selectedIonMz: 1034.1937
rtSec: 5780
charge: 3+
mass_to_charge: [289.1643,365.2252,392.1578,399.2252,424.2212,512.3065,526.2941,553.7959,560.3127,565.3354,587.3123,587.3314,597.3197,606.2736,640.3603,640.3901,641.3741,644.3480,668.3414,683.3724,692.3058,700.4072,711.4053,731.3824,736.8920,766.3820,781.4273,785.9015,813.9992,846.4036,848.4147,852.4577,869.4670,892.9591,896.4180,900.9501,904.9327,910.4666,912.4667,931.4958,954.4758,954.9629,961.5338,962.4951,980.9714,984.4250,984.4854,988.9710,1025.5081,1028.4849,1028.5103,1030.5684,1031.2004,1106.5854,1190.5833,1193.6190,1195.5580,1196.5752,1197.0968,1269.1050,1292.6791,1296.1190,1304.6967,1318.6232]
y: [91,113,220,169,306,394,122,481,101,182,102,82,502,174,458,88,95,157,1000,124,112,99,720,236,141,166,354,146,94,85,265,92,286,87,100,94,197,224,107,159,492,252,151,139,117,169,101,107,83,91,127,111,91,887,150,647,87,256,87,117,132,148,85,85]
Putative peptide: VVAELQAGTC(pam)FINNYNVSPVELPFGGYK
How sure: 0.90
Close rivals: n/a
PTMs: propionamide on C10; Formula: C142H214N34O42S; From protein: 4-trimethylaminobutyraldehyde dehydrogenase (ALDH9A1, P49189); Location: 434-461; Residues the ladder does not order: V1-E4, G8-T9, C10-F11, I12-N16, P19-V20, P23-F24, G25-K28
Assignments: 392.1578 -> NNY internal; 399.2252 -> b4; 424.2212 -> y4; 512.3065 -> b5; 553.7959 -> y10^2; 597.3197 -> y11^2; 640.3603 -> b6; 668.3414 -> y6; 683.3724 -> PVELPF internal; 711.4053 -> b7; 781.4273 -> y7; 852.4577 -> b9-NH3; 869.4670 -> b9; 910.4666 -> y8; 1025.5081 -> b10-H2O; 1028.5103 -> p-NH3^3; 1106.5854 -> y10; 1190.5833 -> b11; 1193.6190 -> y11; 1195.5580 -> y21^2; 1292.6791 -> y12
Another precursor seems to contribute: MGVEAVM(ox)ALLEGTPDTPAC(pam)VVSLSGNQAVR, charge 3, m/z 1034.85; its peaks: 644.3480 -> y6; 731.3824 -> y7; 931.4958 -> y9; 1030.5684 -> y10

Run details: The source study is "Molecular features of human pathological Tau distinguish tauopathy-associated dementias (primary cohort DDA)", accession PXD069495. The biological material was derived from Homo sapiens. The sample: material: cerebral cortex; clinical group: chronic traumatic encephalopathy; extract: sarkosyl-insoluble fraction. For digestion, trypsin was used. The measurements were made on timsTOF Pro.